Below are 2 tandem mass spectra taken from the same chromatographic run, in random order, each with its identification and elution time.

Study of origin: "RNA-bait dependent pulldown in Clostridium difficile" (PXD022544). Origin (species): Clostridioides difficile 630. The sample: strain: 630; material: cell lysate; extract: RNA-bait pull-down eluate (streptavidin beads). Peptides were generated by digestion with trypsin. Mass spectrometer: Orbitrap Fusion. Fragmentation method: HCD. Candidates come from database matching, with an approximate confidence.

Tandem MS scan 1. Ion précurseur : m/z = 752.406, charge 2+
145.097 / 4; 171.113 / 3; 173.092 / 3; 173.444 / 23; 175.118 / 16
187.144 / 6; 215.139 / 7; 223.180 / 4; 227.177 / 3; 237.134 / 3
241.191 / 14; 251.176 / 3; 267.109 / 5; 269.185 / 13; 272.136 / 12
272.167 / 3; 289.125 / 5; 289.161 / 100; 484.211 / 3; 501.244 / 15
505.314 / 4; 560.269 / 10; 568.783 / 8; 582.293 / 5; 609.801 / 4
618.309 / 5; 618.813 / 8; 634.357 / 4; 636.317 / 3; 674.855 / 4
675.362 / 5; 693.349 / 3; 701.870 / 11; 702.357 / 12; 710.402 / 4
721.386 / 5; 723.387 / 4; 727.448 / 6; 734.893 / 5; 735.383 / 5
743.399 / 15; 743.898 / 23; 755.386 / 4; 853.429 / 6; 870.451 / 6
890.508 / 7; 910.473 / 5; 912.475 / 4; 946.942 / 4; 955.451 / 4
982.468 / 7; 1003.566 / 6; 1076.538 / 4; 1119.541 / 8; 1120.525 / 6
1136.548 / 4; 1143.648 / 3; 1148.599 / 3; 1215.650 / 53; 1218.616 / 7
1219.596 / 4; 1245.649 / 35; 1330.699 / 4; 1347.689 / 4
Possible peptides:
1. [+42.0106]-LIVHENVRPDNR - 90%
Ions assigned: 289.161 y2, 1215.650 b10, 743.898 parent-NH3++, 175.118 y1, 743.399 parent-H2O++, 501.244 y4, 241.191 a2, 269.185 b2, 272.136 y2-NH3, 560.269 y9-NH3++, 568.783 y9++, 1119.541 y9-NH3, 1218.616 y10-NH3, 982.468 y8-NH3, 853.429 y7-NH3, 1003.566 b8, 870.451 y7, 675.362 y11++ 13C, 267.109 internal HE, 618.309 y10++, 674.855 y11++, 505.314 b4, 634.357 b5, 609.801 y10-NH3++, 1136.548 y9, 1330.699 y11-H2O, 484.211 y4-NH3, 237.134 internal VH, 251.176 b2-H2O
tR = 27.4 min

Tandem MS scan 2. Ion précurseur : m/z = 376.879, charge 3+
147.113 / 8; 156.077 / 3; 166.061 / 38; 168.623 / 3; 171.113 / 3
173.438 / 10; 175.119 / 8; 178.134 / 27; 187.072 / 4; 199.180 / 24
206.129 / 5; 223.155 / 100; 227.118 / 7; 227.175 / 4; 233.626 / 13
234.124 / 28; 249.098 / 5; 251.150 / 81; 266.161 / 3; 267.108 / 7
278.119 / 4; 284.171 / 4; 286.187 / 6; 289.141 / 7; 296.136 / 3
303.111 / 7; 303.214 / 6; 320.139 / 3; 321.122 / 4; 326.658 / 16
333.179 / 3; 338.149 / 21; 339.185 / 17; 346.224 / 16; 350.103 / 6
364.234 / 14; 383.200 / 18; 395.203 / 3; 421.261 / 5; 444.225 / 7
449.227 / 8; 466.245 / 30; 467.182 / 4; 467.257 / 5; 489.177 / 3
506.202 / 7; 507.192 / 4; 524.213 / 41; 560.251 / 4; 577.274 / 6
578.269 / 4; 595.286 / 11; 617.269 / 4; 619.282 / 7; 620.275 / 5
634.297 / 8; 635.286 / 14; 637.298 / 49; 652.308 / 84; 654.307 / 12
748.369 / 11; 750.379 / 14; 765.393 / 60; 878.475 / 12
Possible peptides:
1. IHILGEM[+31.9898]RK - 90%
Ions assigned: 223.155 a2, 652.308 y5, 251.150 b2, 765.393 y6, 466.245 y3, 199.180 internal IL-CO, 383.200 y6++, 339.185 y8+++, 326.658 y5++, 346.224 b3-H2O, 635.286 y5-NH3, 364.234 b3, 233.626 y3++, 878.475 y7, 595.286 y4, 748.369 y6-NH3, 634.297 y5-H2O, 147.113 y1, 289.141 y4-H2O++, 506.202 internal GEM[+31.9898]R, 286.187 y2-NH3, 303.214 y2, 350.103 internal GEM[+31.9898], 577.274 y4-H2O, 187.072 internal GE, 227.175 internal IL, 320.139 internal M[+31.9898]R, 171.113 internal LG
tR = 19.8 min